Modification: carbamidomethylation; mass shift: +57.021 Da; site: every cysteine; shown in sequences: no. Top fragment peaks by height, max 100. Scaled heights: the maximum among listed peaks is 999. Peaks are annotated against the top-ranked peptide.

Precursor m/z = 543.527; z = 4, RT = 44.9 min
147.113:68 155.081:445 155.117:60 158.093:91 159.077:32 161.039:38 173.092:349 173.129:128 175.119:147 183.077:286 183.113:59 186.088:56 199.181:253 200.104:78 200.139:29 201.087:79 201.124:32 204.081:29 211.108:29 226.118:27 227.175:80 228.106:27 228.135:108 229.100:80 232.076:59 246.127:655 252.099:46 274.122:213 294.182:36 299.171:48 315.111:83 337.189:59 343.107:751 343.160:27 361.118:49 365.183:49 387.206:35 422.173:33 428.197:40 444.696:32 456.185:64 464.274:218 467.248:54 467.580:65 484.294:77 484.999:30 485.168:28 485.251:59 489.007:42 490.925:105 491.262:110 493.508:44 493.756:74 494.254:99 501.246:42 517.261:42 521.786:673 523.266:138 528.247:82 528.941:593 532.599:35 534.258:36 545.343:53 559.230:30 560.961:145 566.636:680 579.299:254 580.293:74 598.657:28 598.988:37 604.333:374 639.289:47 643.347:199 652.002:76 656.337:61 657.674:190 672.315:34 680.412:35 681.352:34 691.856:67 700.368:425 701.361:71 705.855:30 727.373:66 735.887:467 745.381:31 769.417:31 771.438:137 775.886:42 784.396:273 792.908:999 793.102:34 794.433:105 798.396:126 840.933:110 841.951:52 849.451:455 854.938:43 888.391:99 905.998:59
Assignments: [(158.09, "y1-NH3"), (173.09, "a2"), (173.13, "internal LS-CO"), (175.12, "y1"), (183.08, "b2-H2O"), (183.11, "internal LS-H2O"), (186.09, "internal NA"), (199.18, "internal II-CO"), (200.14, "internal IN-CO"), (201.09, "b2"), (201.12, "internal LS"), (204.08, "internal AC-CO"), (227.18, "internal II"), (228.14, "internal IN"), (232.08, "internal AC"), (246.13, "internal CI-CO"), (274.12, "internal CI"), (299.17, "internal INA"), (343.11, "b3-H2O"), (361.12, "b3"), (387.21, "internal CII"), (464.27, "y8^2"), (467.25, "y12^3"), (467.58, "y12^3 13C"), (490.93, "y13^3"), (491.26, "y13^3 13C"), (493.51, "y17^4"), (493.76, "y17^4 13C"), (501.25, "internal CIIN"), (521.79, "y9^2"), (528.94, "y14^3"), (545.34, "y5"), (566.64, "y15^3"), (579.30, "y10^2"), (604.33, "y16^3"), (643.35, "y11^2"), (657.67, "y17^3"), (681.35, "y18^3"), (691.86, "y12-NH3^2"), (700.37, "y12^2"), (727.37, "y13-NH3^2"), (735.89, "y13^2"), (771.44, "y7"), (784.40, "y14-NH3^2"), (792.91, "y14^2"), (840.93, "y15-NH3^2"), (849.45, "y15^2"), (906.00, "y16^2")]
Proposed sequence: EACIINANKDDRPEGLSLR
Match confidence: almost certain, 99%
Close rivals: none
Modified residues: only the fixed ones | Theoretical neutral mass: 2170.0801 Da | Cleavages seen: 14 of 18 | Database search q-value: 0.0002 | Protein match: Afamin (Afm, O89020) | Taxon: Mus musculus | Observed mass: 2170.079 Da | Order not fixed by the main ion series: P13-E14, G15-L18

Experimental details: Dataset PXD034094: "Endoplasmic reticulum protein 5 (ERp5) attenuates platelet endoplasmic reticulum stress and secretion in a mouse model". The sample originates from Mus musculus. Enzyme used for proteolysis: trypsin. Measured on Q Exactive HF (HCD).